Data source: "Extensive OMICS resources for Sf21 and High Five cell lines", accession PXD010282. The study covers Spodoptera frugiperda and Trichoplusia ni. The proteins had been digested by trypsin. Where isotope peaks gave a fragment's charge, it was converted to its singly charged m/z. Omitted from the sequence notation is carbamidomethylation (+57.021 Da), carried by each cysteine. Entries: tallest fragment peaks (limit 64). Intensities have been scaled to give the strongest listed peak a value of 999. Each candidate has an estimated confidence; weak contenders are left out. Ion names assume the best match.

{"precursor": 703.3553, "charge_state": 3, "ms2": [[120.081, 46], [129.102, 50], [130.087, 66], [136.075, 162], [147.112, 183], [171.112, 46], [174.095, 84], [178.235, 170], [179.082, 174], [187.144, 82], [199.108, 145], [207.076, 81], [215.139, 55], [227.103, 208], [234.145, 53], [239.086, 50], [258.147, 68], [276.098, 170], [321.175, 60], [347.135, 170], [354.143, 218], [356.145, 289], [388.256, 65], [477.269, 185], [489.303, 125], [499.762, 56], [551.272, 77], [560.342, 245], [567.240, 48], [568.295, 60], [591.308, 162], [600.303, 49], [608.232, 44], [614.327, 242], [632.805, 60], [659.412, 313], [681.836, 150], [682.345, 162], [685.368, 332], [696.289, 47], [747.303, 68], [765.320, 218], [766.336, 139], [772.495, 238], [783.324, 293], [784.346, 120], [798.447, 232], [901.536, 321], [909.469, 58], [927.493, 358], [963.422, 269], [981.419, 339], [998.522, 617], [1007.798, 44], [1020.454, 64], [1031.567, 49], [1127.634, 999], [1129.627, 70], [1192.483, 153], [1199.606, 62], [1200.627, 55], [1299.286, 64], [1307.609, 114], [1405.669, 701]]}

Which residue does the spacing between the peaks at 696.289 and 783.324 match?
Gap 87.035: serine (S), residue mass 87.032.

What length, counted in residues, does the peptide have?
A total of 20 residues.

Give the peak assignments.
y1 147.112
y3 388.256
y4 489.303
y5 560.342
y6 659.412
y7 772.495
y8 901.536
y10 1127.634
b3 354.143
b7 696.289
b8 783.324
b10 981.419
y1-H2O 129.102
y1-NH3 130.087
y2-NH3 258.147
b8-H2O 765.320
b10-H2O 963.422
internal PEE 356.145
internal PEEIV 568.295

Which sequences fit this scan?
TDHPTGSSPTPEEIVATLQK (confidence 99%)

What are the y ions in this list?
y1, y3, y4, y5, y6, y7, y8 and y10.

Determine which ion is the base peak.
The annotation at m/z 1127.634 is y10, which stands for the last 10 residues (PEEIVATLQK), charge 1+.